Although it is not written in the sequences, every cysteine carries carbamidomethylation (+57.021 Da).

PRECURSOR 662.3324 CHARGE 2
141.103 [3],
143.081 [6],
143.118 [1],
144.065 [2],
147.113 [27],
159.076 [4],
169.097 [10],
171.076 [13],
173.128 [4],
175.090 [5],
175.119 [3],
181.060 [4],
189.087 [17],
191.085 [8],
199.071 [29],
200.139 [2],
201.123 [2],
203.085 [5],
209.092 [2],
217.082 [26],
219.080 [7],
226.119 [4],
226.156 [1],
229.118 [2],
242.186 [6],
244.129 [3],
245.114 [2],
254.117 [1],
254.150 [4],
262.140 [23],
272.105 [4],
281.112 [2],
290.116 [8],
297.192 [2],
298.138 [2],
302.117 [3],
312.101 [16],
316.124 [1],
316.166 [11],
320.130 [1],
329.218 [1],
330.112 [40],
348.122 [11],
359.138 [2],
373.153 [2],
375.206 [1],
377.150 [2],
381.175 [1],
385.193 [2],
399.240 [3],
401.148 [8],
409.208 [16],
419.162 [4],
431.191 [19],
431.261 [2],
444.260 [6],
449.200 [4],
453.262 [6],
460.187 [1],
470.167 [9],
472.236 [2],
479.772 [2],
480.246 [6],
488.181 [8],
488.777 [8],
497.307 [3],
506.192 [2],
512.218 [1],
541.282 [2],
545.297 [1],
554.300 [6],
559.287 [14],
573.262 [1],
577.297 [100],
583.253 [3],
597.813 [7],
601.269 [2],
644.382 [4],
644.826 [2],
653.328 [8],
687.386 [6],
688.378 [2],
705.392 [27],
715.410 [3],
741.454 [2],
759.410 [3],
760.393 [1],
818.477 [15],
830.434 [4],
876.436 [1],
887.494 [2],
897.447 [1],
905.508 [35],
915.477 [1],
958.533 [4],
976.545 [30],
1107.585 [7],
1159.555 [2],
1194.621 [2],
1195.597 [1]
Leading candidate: ESMASLKPAFDK
Estimated confidence: confident, 99%
Modified residues: none
Molecular formula: C58H94N14O19S
Theoretical neutral mass: 1322.6540 Da
Error: -2.9 ppm
Matched intensity: 82%
Cleavages seen: 11 of 11
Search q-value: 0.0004
Measured neutral mass: 1322.650 Da
Cleavage: one end was not made by the enzyme
Residues whose order the peaks leave open: none
Explained peaks: 577.30 is y5, 330.11 is b3-H2O, 905.51 is y8, 976.55 is y9, 199.07 is b2-H2O, 705.39 is y6, 147.11 is y1, 217.08 is b2, 262.14 is y2, 431.19 is internal-PAFD, 189.09 is a2, 409.21 is y3, 818.48 is y7, 559.29 is y5-H2O, 316.17 is internal-PAF, 348.12 is b3, 169.10 is internal-PA, 488.78 is y9 2+, 290.12 is internal-SMA, 653.33 is prec-H2O 2+, 401.15 is b4-H2O, 191.09 is internal-SM-CO, 488.18 is b5-H2O, 219.08 is internal-SM, 1107.59 is y10, 597.81 is y11 2+, 242.19 is internal-LK, 480.25 is y4, 444.26 is internal-KPAF, 453.26 is y8 2+, 554.30 is y10 2+, 687.39 is y6-H2O, 175.09 is internal-MA-CO, 203.09 is internal-MA, 159.08 is internal-AS, 272.11 is internal-SMA-H2O, 958.53 is y9-H2O, 173.13 is internal-SL-CO, 419.16 is b4, 244.13 is y2-H2O, 141.10 is internal-PA-CO, 297.19 is internal-KPA, 201.12 is internal-SL, 1194.62 is y11, 479.77 is y9-H2O 2+, 245.11 is y2-NH3, 601.27 is b6-H2O, 887.49 is y8-H2O, 506.19 is b5, 377.15 is internal-SMAS, 1159.56 is b11-H2O, 320.13 is a3, 329.22 is internal-SLK, 226.16 is internal-KP, 897.45 is b9-H2O

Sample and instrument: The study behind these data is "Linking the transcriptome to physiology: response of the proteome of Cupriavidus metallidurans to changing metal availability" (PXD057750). Sample origin: Cupriavidus metallidurans CH34. Sample details: medium: Tris-buffered mineral salt medium with sodium gluconate. The proteins underwent trypsin digestion. The measurements used Orbitrap Exploris 480 as the mass spectrometer and HCD for fragmentation.